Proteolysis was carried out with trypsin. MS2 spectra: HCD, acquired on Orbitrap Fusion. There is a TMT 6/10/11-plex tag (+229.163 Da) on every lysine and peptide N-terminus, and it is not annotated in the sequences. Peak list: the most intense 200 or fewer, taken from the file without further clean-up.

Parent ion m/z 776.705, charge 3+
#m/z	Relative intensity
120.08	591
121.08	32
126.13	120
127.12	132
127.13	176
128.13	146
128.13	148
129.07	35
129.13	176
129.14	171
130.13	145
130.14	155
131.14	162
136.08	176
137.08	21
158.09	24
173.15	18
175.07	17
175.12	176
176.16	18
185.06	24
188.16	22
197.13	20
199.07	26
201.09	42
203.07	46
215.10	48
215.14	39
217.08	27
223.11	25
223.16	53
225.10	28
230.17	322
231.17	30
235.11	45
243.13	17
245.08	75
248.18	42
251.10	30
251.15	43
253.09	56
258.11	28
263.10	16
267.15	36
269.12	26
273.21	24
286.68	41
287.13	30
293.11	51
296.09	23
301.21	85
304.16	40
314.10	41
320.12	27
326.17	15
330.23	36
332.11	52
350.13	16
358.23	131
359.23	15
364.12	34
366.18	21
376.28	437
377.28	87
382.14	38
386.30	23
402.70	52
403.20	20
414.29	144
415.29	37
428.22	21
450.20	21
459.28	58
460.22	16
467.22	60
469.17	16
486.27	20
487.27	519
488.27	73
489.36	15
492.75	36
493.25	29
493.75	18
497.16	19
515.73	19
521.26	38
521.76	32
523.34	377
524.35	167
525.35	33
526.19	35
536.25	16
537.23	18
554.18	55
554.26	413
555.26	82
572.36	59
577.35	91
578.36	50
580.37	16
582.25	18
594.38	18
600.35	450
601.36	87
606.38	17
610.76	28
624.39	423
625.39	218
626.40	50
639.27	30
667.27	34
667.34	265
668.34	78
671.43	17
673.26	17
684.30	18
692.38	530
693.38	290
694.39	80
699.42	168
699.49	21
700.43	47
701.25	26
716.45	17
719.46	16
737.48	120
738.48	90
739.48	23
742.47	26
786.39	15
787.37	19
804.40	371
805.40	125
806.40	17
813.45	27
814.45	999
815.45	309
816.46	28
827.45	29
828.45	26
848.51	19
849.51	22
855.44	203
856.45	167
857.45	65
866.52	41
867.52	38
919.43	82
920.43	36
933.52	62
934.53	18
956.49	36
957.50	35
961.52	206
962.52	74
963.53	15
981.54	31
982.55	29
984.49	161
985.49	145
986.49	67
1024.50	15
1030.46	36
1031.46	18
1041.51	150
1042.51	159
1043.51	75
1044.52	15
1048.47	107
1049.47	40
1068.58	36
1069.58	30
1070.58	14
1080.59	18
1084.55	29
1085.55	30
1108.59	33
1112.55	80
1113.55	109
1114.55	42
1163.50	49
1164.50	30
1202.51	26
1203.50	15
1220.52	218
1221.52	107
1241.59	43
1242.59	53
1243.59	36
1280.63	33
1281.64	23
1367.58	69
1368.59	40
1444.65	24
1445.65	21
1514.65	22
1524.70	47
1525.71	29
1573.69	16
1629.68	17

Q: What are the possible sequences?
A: {"QEIVDFFGDEDHISYER": "99%"}

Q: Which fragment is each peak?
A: 175.12 (y1) | 304.16 (y2) | 467.22 (y3) | 554.26 (y4) | 667.34 (y5) | 804.40 (y6) | 402.70 (y6 2+) | 919.43 (y7) | 460.22 (y7 2+) | 1048.47 (y8) | 1163.50 (y9) | 582.25 (y9 2+) | 1220.52 (y10) | 610.76 (y10 2+) | 1367.58 (y11) | 684.30 (y11 2+) | 1514.65 (y12) | 1629.68 (y13) | 358.23 (b1) | 487.27 (b2) | 600.35 (b3) | 699.42 (b4) | 814.45 (b5) | 961.52 (b6) | 1108.59 (b7) | 1280.63 (b9) | 1524.70 (b11) | 158.09 (y1-NH3) | 287.13 (y2-NH3) | 450.20 (y3-NH3) | 536.25 (y4-H2O) | 537.23 (y4-NH3) | 786.39 (y6-H2O) | 787.37 (y6-NH3) | 1030.46 (y8-H2O) | 515.73 (y8-H2O 2+) | 1202.51 (y10-H2O) | 330.23 (a1) | 459.28 (a2) | 572.36 (a3) | 671.43 (a4) | 933.52 (a6) | 1080.59 (a7) | 215.10 (int VD) | 215.14 (int EI-CO) | 217.08 (int DE-CO) | 223.11 (int SY-CO) | 223.16 (int HI-CO) | 225.10 (int DH-CO) | 235.11 (int DF-CO) | 243.13 (int EI) | 245.08 (int DE) | 251.10 (int SY) | 251.15 (int HI) | 253.09 (int DH) | 263.10 (int DF) | 293.11 (int YE) | 320.12 (int FGD) | 364.12 (int EDH-H2O) | 366.18 (int DHI) | 382.14 (int EDH) | 497.16 (int DEDH) | 120.08 (imm. F) | 136.08 (imm. Y) | 230.17 (whole tag) | 126.13 (tag reporter) | 127.12 (tag reporter) | 127.13 (tag reporter) | 128.13 (tag reporter) | 128.13 (tag reporter) | 129.13 (tag reporter) | 129.14 (tag reporter) | 130.13 (tag reporter) | 130.14 (tag reporter) | 131.14 (tag reporter) | 121.08 (imm. F isotope) | 137.08 (imm. Y isotope) | 231.17 (whole tag isotope) | 359.23 (b1 isotope) | 403.20 (y6 2+ isotope) | 488.27 (b2 isotope) | 555.26 (y4 isotope) | 601.36 (b3 isotope) | 668.34 (y5 isotope) | 700.43 (b4 isotope) | 805.40 (y6 isotope) | 806.40 (y6 2nd isotope) | 815.45 (b5 isotope) | 816.46 (b5 2nd isotope) | 920.43 (y7 isotope) | 934.53 (a6 isotope) | 962.52 (b6 isotope) | 963.53 (b6 2nd isotope) | 1031.46 (y8-H2O isotope) | 1049.47 (y8 isotope) | 1164.50 (y9 isotope) | 1203.50 (y10-H2O isotope) | 1221.52 (y10 isotope) | 1281.64 (b9 isotope) | 1368.59 (y11 isotope) | 1525.71 (b11 isotope)